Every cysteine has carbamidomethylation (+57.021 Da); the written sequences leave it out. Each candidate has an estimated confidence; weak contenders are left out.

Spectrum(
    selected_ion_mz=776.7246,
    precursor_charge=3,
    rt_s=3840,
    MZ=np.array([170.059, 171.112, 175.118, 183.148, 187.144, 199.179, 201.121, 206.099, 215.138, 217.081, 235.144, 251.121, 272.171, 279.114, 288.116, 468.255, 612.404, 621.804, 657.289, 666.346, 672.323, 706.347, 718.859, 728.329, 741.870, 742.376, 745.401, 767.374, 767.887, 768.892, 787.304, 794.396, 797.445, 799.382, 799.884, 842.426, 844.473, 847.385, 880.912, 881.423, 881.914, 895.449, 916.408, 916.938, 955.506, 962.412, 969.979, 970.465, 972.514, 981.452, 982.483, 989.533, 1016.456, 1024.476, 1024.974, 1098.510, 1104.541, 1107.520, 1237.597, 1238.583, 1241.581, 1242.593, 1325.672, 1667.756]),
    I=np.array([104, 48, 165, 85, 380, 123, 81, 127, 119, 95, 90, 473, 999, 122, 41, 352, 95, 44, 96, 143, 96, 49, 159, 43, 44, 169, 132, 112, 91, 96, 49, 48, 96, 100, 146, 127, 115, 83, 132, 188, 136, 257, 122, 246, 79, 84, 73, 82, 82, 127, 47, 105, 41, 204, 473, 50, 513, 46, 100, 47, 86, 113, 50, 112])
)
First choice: AVGNKVEVFM(ox)DGGITQGTDVFK 90%
PTMs: oxidation on M10
Formula: C102H162N26O34S
Precursor error: +2.2 ppm
Matched intensity: 9%
Bonds covered: 6 of 21
Neutral mass: 2327.152 Da
Peaks accounted for: 666.346 [y6]; 794.396 [y7 +Q]; 895.449 [y8 +T]; 1237.597 [y12]; 171.112 [b2 +AV]; 797.445 [b8]; 767.887 [b15²⁺]

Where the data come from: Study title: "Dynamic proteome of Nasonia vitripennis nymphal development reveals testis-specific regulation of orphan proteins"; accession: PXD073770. The biological source of the sample is Nasonia vitripennis. Proteolytic enzyme: trypsin. Mass spectrometer: Q Exactive HF.